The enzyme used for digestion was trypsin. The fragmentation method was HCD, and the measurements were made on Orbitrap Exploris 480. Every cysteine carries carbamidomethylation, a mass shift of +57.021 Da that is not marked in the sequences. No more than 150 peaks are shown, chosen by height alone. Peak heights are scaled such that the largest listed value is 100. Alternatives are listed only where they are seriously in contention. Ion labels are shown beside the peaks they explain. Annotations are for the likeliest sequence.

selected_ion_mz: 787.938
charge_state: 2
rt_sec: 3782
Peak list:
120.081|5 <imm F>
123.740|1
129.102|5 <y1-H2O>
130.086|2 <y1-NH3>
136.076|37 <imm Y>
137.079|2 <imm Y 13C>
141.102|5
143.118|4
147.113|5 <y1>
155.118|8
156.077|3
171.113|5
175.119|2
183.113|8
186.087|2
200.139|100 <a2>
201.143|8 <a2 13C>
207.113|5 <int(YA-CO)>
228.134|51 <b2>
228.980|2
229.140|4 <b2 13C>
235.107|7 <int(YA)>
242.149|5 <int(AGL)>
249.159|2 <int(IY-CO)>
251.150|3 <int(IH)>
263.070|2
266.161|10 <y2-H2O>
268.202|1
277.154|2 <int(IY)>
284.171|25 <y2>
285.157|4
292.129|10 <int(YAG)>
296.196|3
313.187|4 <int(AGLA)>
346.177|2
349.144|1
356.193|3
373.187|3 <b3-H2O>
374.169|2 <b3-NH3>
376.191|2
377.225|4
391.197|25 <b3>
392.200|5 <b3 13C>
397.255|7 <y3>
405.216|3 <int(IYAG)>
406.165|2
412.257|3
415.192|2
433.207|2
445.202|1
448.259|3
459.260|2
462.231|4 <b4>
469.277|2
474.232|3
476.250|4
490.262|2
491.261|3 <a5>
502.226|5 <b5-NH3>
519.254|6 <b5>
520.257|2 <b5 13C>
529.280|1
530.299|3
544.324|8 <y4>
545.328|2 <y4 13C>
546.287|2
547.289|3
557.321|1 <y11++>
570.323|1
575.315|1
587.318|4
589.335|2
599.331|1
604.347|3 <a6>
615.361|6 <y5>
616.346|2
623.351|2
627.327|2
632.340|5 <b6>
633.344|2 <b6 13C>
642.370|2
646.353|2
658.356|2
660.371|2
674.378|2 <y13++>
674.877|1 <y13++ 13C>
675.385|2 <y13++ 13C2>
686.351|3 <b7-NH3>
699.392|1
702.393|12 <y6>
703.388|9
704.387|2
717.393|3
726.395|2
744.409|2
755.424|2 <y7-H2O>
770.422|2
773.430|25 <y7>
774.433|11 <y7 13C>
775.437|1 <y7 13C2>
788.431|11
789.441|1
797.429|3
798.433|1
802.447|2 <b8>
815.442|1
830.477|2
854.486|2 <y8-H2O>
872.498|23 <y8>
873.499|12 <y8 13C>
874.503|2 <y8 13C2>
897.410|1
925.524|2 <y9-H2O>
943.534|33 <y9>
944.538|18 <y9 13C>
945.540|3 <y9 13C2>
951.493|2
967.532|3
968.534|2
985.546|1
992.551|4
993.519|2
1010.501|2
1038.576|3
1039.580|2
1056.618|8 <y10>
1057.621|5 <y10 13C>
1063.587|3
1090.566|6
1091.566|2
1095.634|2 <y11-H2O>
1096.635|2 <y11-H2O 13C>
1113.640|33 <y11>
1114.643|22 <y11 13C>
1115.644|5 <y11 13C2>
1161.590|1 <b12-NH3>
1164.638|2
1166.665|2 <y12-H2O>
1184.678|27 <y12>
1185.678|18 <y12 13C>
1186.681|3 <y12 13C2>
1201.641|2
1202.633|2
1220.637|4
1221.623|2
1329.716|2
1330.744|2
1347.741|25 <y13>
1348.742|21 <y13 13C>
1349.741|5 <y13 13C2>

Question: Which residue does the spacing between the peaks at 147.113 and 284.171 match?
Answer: The observed gap, 137.058, agrees with the residue mass of histidine (H), 137.059.

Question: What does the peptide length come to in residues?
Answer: Residues: 15.

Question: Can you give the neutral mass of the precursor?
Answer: It comes to 1573.861 Da, via (m/z − 1.00728) × 2.

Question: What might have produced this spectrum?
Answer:
* NIYAGLAVASAFIHK (99%)
Probable co-eluting peptide: AVNAPLLANMTEFGK, 2+, precursor 788.41. Ions: b2 171.113, b3 285.157, b4 356.193, y8 897.410, y9 1010.501, y11 1220.637